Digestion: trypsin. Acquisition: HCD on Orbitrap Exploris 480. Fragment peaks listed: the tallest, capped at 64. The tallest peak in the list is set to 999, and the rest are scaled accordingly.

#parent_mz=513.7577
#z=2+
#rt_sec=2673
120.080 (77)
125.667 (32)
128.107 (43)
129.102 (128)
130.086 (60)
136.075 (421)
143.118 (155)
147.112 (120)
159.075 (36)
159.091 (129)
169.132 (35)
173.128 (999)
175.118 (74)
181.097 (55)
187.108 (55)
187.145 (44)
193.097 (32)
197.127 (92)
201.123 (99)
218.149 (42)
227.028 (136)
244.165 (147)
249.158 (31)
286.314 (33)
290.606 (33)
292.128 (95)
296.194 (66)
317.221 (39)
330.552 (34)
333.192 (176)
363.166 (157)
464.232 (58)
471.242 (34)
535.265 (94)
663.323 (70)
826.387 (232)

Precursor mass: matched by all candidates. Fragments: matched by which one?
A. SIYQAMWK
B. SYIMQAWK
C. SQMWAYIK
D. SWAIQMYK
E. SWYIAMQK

Best fit: A

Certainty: 0.99
Peak identities: 129.10 y1-H2O, 130.09 y1-NH3, 136.08 imm Y, 147.11 y1, 159.09 imm W, 173.13 a2, 201.12 b2, 292.13 YQ internal, 333.19 y2, 363.17 YQA internal, 464.23 y3, 535.27 y4, 663.32 y5, 826.39 y6